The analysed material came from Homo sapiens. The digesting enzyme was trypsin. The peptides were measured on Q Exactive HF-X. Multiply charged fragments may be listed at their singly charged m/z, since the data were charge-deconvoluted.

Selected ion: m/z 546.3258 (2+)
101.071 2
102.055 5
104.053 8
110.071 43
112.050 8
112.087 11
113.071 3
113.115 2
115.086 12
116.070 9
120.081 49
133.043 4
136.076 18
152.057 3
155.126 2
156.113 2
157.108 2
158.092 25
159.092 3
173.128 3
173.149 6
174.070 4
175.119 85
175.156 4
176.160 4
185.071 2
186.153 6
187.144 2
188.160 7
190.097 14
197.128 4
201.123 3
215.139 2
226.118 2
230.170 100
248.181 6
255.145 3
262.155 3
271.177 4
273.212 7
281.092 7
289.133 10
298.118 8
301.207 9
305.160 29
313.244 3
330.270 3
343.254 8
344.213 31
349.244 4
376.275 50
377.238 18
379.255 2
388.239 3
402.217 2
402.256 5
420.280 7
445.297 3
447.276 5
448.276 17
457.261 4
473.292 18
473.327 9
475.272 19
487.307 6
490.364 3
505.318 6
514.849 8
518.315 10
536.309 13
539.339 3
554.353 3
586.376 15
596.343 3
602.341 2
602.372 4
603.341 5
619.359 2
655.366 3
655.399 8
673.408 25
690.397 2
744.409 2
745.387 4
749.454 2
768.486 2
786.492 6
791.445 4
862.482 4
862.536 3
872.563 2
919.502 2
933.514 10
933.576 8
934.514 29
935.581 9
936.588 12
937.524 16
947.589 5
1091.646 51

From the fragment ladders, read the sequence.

The precursor at m/z 546.3258, charge 2+, has a neutral mass of 1090.637 Da.

y series, read from the C-terminus, beginning at water plus a proton (19.018):
y1 175.119: +156.101 = R
y(n) 619.359: +444.240 = an unread stretch
y(n) 690.397: +71.038 = A
y(n) 791.445: +101.048 = T
From: last y ion; to: whole peptide (MH+); difference: 300.20 = A with the terminal +229.16

b series from the N-terminal end, starting value H+ (1.007):
b1 301.207: +300.200 = A with the terminal +229.16
b2 402.256: +101.049 = T
b3 473.292: +71.036 = A
b4 586.376: +113.084 = L/I
b5 673.408: +87.032 = S
b6 786.492: +113.084 = L/I
Taking water and the last b ion from MH+ leaves 287.14 = maybe M + R, or T + W; order not shown

Across the two ladders, b 786.492 to the complement of y 175.119: 131.04 = M

(+229.16)-ATAISLMR is the matched peptide, and its calculated mass is 1090.637 Da. Caveat: nothing in these steps tells L from I.

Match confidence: 0.99
Fragment annotation: 104.053 is imm. M, 112.087 is imm. R-NH3, 157.108 is y1-H2O, 158.092 is y1-NH3, 175.119 is y1, 230.170 is tag ion, 273.212 is a1, 289.133 is y2-NH3, 301.207 is b1, 402.217 is y3-NH3, 402.256 is b2, 445.297 is a3, 473.292 is b3, 586.376 is b4, 619.359 is y5, 655.399 is b5-H2O, 673.408 is b5, 690.397 is y6, 768.486 is b6-H2O, 786.492 is b6, 791.445 is y7, 1091.646 is precursor